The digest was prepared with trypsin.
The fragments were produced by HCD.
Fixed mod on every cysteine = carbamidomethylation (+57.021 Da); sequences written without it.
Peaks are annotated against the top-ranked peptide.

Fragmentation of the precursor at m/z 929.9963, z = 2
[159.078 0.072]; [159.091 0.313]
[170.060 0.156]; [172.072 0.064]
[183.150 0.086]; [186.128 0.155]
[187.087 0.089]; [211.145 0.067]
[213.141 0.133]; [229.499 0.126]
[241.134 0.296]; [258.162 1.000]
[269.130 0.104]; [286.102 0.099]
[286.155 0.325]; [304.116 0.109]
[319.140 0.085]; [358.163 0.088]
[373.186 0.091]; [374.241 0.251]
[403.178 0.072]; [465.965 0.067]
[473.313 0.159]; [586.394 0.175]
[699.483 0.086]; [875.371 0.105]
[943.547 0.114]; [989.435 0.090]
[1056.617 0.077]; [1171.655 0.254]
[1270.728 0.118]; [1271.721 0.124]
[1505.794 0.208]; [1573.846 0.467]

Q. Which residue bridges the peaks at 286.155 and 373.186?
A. The interval measures 87.031 and matches serine (S), residue mass 87.032.

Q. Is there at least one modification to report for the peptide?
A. No, there is none to report.

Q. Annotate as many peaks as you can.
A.
| m/z | ion |
|---|---|
| 159.091 | imm(W) |
| 258.162 | a2 |
| 286.102 | int(SSE-H2O) |
| 286.155 | b2 |
| 304.116 | int(SSE) |
| 358.163 | int(LDE) |
| 373.186 | b3 |
| 374.241 | y3 |
| 473.313 | y4 |
| 586.394 | y5 |
| 699.483 | y6 |
| 943.547 | y8 |
| 1056.617 | y9 |
| 1171.655 | y10 |
| 1270.728 | y11 |
| 1271.721 | y11 isotope |
| 1573.846 | y14 |

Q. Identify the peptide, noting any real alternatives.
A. WVSSEVDLDEILVNLK
Confidence: confident

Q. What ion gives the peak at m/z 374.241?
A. What appears at m/z 374.241 is y3, namely the last 3 residues (NLK), charge 1+.

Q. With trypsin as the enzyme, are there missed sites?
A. The peptide contains none.

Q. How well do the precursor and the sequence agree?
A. Since the calculated m/z is 929.9935, the error works out to +3.0 ppm.